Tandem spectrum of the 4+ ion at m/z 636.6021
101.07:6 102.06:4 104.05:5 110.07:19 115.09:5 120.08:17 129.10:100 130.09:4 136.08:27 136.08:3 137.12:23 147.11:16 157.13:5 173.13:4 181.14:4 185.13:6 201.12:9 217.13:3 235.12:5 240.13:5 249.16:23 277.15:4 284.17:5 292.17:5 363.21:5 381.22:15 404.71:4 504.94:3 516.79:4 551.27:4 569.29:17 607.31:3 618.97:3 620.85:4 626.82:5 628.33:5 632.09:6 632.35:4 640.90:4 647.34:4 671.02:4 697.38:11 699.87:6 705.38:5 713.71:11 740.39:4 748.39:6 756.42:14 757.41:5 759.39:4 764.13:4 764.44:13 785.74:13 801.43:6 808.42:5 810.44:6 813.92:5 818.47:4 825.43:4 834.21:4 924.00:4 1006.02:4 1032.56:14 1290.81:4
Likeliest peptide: IYKKGDIVDIKGMGTVQKGMPHK - confident, 99%
Formula: C113H191N31O31S2 | Calculated mass: 2542.3764 Da | Mass error: +1.1 ppm | Backbone bonds with an ion: 16 of 22 | Species: Homo sapiens | Order not shown by the fragments: I1-Y2, G5-D6, K11-G12, M13-T15, G19-M20
Peak identities: y1-H2O (129.10), Y immonium (136.08), a2 (249.16), H immonium (110.07), y5 (569.29), y1 (147.11), y3 (381.22), b9 (1032.56), y14 2+ (756.42), y20 3+ (713.71), y6 (697.38), int TV (201.12), precursor-H2O 4+ (632.09), b15 2+ (810.44), Q immonium (101.07), b15-H2O 2+ (801.43), y13 2+ (699.87), M immonium (104.05), y2 (284.17), y15 2+ (813.92), y12-H2O 2+ (626.82), y7-NH3 (808.42), y3-H2O (363.21), b6 (705.38), int YK (292.17), int PH (235.12), b9 2+ (516.79), y19 2+ (1006.02), y1-NH3 (130.09), y7-NH3 2+ (404.71), b7 (818.47), int TV-CO (173.13), y19 3+ (671.02), b17 2+ (924.00), precursor-NH3 4+ (632.35), b2 (277.15), y7 (825.43), y11 2+ (607.31)

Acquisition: The sample was prepared from Homo sapiens. Conditions of this sample: material: cell lysate; method: SILAC, Q Exactive; silac pair: MCF-10A vs MCF-7. Proteolysis: trypsin. The fragmentation method was HCD.